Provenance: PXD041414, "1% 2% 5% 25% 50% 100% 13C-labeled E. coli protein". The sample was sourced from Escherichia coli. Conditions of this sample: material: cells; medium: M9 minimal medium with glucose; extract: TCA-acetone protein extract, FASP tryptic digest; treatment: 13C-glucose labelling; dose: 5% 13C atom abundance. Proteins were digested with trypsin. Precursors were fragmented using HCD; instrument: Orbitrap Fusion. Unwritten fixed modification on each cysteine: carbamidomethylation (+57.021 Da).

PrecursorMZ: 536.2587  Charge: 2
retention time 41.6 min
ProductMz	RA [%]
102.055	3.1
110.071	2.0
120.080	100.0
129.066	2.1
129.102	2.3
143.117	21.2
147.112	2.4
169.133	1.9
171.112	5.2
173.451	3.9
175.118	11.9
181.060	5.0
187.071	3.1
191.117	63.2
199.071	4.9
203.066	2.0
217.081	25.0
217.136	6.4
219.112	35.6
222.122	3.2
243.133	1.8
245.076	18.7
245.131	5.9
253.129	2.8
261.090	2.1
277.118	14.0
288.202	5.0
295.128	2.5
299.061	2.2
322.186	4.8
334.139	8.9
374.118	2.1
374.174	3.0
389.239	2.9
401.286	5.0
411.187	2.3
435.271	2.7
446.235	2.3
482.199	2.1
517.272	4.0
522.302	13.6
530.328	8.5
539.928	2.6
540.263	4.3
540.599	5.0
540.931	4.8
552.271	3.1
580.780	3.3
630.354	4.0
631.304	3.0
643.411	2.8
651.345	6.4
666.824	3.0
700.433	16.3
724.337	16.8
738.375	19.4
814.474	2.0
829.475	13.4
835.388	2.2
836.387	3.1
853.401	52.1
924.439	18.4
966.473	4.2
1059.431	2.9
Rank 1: FADSESLFR [0.99]
Chemical formula: C48H70N12O16; Residues the ladder does not order: none
Identified fragments: 120.08 is immonium F, 191.12 is a2, 853.40 is y7, 219.11 is b2, 217.08 is internal SE, 738.38 is y6, 924.44 is y8, 522.30 is y4, 175.12 is y1, 334.14 is b3, 651.35 is y5, 199.07 is internal SE-H2O, 322.19 is y2, 187.07 is internal AD, 102.06 is immonium E, 435.27 is y3, 835.39 is y7-H2O, 203.07 is internal DS